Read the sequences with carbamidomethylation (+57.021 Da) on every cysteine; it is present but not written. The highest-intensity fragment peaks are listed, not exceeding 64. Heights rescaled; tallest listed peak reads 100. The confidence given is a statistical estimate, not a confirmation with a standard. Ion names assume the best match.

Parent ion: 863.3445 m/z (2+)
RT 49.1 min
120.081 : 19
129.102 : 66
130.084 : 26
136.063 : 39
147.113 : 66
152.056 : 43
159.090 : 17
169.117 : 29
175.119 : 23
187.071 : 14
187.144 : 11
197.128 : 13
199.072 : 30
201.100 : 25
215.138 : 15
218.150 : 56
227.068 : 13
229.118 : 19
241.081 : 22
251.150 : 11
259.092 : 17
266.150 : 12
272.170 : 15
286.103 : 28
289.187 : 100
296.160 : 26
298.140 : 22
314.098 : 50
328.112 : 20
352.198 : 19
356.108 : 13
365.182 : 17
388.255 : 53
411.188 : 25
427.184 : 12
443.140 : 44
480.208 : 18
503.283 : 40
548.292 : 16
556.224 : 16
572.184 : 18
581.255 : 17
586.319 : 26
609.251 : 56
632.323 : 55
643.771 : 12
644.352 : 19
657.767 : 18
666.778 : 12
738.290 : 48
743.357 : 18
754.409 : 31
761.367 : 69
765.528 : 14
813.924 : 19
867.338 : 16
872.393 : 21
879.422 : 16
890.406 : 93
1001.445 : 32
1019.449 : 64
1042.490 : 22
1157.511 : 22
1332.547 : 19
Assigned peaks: 147.11 (y1), 218.15 (y2), 289.19 (y3), 388.26 (y4), 503.28 (y5), 632.32 (y6), 761.37 (y7), 890.41 (y8), 1019.45 (y9), 296.16 (b3), 411.19 (b4), 129.10 (y1-H2O), 130.08 (y1-NH3), 743.36 (y7-H2O), 872.39 (y8-H2O), 1001.45 (y9-H2O), 1332.55 (y12-H3PO4), 666.78 (y12-H3PO4++), 480.21 (b5-H3PO4), 609.25 (b6-H3PO4), 738.29 (b7-H3PO4), 867.34 (b8-H3PO4), 229.12 (internal-LD), 241.08 (internal-EE-H2O), 259.09 (internal-EE)
ID: (pyro)-QALDS(ph)EEEEEDVAAK
Reliability: high
Mods: cyclisation to pyroglutamate on the N-terminus and phosphorylation on S5 | Molecular formula: C67H105N16O35P | Precursor error: +4.6 ppm | Explained intensity: 56% | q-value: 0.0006 | Protein match: Reticulophagy regulator 2 (RETREG2, Q8NC44) | Protein positions: 381-395 | Protein's organism: Homo sapiens | Measured neutral mass: 1724.674 Da | Residues whose order the peaks leave open: Q1-L3, S5-E6

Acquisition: Source organism: Homo sapiens. Sample conditions: material: cancer cell line. Cleavage enzyme: trypsin. Acquired on Q Exactive Plus.